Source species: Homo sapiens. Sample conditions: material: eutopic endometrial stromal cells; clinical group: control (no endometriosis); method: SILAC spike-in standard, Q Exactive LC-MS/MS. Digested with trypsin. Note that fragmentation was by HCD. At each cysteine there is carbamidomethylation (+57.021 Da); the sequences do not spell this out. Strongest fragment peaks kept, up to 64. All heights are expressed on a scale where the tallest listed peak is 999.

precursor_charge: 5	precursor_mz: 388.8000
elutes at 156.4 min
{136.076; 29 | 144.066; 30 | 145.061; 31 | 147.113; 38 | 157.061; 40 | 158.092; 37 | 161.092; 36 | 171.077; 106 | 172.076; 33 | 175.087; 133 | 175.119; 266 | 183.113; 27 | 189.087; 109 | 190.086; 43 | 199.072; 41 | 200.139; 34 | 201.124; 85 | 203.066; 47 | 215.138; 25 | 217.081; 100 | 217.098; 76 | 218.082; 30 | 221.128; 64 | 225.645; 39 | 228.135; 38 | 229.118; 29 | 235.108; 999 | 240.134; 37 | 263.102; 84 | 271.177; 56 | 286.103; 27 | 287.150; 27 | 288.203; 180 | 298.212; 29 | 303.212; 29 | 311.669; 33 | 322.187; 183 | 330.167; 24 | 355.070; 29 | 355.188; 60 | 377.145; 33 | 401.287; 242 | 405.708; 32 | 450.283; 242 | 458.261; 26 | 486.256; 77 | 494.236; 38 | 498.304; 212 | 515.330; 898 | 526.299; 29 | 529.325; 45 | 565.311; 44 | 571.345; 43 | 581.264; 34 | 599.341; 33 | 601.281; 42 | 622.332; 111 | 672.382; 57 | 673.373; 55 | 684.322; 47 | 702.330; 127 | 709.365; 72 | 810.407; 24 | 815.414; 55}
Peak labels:
  147.113 y1 +K
  303.212 y2 +R
  450.283 y3 +F
  225.645 y3++
  565.311 y4 +D
  622.332 y5 +G
  311.669 y5++
  709.365 y6 +S
  355.188 y6++
  810.407 y7 +T
  405.708 y7++
  217.081 b2 +TD
  330.167 b3 +L
  702.330 b6 +EKD
  815.414 b7 +I
  199.072 b2-H2O
  684.322 b6-H2O
  189.087 a2
  486.256 int DLEK
Candidate sequences:
1) TDLEKDIISDTSGDFRK	almost certain
Cleavages seen: 11 of 16
Measured neutral mass: 1938.964 Da
Residues whose order the peaks leave open: T1-D2, E4-D6, I8-D10